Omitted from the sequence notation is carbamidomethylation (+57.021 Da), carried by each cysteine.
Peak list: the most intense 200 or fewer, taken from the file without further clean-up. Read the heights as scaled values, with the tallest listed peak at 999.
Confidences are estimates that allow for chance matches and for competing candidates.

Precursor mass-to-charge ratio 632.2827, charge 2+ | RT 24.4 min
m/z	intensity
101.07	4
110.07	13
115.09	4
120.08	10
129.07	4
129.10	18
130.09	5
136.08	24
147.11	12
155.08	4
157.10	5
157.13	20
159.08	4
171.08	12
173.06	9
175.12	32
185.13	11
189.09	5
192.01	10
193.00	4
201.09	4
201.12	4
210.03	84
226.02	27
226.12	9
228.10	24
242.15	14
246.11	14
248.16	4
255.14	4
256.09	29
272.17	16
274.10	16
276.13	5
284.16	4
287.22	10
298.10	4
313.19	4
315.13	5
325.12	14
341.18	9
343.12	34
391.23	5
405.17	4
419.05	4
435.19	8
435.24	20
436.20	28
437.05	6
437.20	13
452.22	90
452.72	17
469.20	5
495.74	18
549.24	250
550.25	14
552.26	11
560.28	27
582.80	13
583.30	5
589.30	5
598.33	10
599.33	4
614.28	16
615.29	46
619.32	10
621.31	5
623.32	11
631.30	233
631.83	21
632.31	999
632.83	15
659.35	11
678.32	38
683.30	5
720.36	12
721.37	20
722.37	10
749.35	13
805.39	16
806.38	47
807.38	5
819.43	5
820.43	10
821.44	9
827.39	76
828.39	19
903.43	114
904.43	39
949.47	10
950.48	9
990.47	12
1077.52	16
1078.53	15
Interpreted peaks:
y(1) +R 175.12
y(2) +P 272.17
y(3) +Y 435.24
y(5) +AD 621.31
y(6) +G 678.32
y(7) +A 749.35
y(8) +G 806.38
y(9) +P 903.43
y(9)²⁺ 452.22
y(10) +S 990.47
y(10)²⁺ 495.74
b(2) +DG 173.06
b(3) +T 274.10
y(2)-NH3 255.14
b(3)-H2O 256.09
b(4)-H2O 343.12
a(3) 246.11
internal-PGA 226.12
internal-AGAD 315.13
internal-PGAGAD 469.20
imm. Y 136.08
y(9)²⁺ 13C 452.72
y(8) 13C 807.38
y(9) 13C 904.43
Peptide: DGTSPGAGADYPR (99%)
Calculated monoisotopic mass: 1262.5527 Da
Precursor mass error: -1.5 ppm
Cleavages seen: 10 of 12
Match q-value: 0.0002
From protein: Corepressor complex CRC230 (BN1205_106750, A0A0F7V117)
Taxon: Toxoplasma gondii
Measured neutral mass: 1262.551 Da

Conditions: The biological source of the sample is Toxoplasma gondii RH. The study sought to identify conoid-associated proteins in Toxoplasma gondii tachyzoites by proximity biotinylation (BioID). Three apical bait proteins (SAS6L, RNG2, MORN3) were fused to the biotin ligase BirA*, and streptavidin-enriched proteins were compared with those from the untagged parental line by label-free spectral counting. Sample details: strain: RH Δku80 TATi; material: tachyzoites; treatment: biotin; dose: 150 µM; time: 24 h; medium: ED1 medium in human foreskin fibroblasts; extract: streptavidin pulldown. Digestion of the proteins employed trypsin. The spectra were recorded on Q Exactive.